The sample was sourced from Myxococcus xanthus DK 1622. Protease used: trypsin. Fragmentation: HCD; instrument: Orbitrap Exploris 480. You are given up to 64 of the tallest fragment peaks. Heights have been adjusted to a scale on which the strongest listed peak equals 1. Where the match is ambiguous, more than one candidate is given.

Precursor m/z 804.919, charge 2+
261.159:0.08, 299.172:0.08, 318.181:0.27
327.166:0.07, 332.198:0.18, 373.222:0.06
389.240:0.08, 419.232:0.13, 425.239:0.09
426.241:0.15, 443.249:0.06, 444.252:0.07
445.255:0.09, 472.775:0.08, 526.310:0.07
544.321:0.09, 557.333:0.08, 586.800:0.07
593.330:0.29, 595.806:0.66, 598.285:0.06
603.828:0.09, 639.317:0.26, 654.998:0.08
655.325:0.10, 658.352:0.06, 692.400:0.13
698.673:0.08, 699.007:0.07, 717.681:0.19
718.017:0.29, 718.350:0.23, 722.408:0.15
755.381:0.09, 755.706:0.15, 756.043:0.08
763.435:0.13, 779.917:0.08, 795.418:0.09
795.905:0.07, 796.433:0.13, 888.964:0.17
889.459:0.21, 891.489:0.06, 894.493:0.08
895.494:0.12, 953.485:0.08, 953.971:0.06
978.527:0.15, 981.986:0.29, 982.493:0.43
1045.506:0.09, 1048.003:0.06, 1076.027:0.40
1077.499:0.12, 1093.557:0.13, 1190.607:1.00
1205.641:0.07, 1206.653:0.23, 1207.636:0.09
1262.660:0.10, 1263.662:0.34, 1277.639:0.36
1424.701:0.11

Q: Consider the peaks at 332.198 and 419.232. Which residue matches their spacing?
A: The spacing of 87.034 matches serine (S), whose residue mass is 87.032.

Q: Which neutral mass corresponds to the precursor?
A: It is 1607.823 Da, since (m/z − 1.00728) × 2 gives that value.

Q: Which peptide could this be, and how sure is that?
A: LAFSPDSQAVGFLEK
Reliability: almost certain

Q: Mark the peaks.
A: 389.240 -> y3 +LEK, 593.330 -> y5 +GF, 692.400 -> y6 +V, 763.435 -> y7 +A, 891.489 -> y8 +Q, 978.527 -> y9 +S, 1093.557 -> y10 +D, 1190.607 -> y11 +P, 595.806 -> y11++, 1277.639 -> y12 +S, 639.317 -> y12++, 1424.701 -> y13 +F, 332.198 -> b3 +LAF, 419.232 -> b4 +S, 718.350 -> b7 +PDS, 586.800 -> y11-H2O++, 795.905 -> p-H2O++, 261.159 -> int(FL), 299.172 -> int(QAV), 318.181 -> int(GFL), 598.285 -> int(PDSQAV)